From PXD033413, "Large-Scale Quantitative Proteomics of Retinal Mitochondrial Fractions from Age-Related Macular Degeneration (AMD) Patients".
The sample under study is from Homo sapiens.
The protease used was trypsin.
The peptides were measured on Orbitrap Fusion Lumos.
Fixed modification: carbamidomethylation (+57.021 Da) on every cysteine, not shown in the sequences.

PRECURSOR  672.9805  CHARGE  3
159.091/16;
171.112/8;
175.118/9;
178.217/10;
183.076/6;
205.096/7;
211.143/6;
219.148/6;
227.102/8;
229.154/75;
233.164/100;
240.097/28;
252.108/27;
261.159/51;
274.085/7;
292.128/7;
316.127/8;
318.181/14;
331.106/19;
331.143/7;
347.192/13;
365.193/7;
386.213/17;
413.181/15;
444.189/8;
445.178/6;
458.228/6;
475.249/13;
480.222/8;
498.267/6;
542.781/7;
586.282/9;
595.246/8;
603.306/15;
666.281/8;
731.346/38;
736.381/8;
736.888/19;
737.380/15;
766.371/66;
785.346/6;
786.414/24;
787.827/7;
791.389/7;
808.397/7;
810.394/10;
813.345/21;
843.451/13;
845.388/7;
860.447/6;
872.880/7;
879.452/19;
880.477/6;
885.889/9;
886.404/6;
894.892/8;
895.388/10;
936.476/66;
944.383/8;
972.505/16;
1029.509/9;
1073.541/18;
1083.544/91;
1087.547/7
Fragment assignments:
mz,ion
229.154,y2
252.108,b3
813.345,b8
1073.541,y9
972.505,y8
843.451,y7
895.388,b16++ isotope
885.889,b16-H2O++
666.281,b7
944.383,b9
595.246,b6
894.892,b16++
480.222,b5
365.193,b4
787.827,b14++
211.143,y2-H2O
Assignment: GGHIN(deam)DAFMTEDERLTPL
Confidence: 98%
Close rivals: n/a
PTMs: deamidation on N5 | Elemental formula: C86H133N23O31S | Calculated monoisotopic mass: 2015.9259 Da | Precursor error: -3.1 ppm | Intensity explained: 23% | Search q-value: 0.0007 | Protein: Collectrin (CLTRN, Q9HBJ8) | Residues: 205-222 | Neutral mass: 2015.920 Da